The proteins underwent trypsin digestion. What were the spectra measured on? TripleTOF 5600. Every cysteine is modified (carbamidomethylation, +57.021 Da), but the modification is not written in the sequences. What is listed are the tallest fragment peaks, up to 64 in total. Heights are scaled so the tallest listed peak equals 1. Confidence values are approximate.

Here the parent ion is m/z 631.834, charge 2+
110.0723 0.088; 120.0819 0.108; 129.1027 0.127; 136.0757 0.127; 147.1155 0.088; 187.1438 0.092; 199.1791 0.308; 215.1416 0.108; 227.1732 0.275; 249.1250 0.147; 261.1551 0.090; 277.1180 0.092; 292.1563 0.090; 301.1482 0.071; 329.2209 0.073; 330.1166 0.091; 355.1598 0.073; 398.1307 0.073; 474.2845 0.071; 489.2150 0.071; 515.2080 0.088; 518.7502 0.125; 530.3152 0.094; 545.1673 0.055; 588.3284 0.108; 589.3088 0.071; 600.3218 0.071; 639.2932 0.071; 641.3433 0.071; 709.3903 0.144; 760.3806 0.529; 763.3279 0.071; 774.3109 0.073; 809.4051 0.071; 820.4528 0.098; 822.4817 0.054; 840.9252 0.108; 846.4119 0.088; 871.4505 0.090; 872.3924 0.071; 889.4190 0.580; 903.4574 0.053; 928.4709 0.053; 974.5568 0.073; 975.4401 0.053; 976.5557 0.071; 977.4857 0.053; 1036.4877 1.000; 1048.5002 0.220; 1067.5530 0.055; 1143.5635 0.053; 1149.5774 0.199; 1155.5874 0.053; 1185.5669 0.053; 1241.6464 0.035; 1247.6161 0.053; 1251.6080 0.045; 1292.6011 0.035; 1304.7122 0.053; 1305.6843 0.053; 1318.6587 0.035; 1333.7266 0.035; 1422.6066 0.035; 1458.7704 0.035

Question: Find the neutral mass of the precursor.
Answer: Take the m/z, subtract 1.00728, multiply what remains by 2, and you get 1261.653 Da.

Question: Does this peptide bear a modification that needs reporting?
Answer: No, nothing to report.

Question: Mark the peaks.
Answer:
147.1155 y1
474.2845 y4
589.3088 y5
889.4190 y8
1036.4877 y9
518.7502 y9++
1149.5774 y10
227.1732 b2
129.1027 y1-H2O
872.3924 y8-NH3
199.1791 a2
120.0819 imm(F)

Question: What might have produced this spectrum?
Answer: ILFQGDDEVVK (confident, 99%)

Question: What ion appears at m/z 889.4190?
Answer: The signal at m/z 889.4190 corresponds to y8, namely the last 8 residues (QGDDEVVK), charge 1+.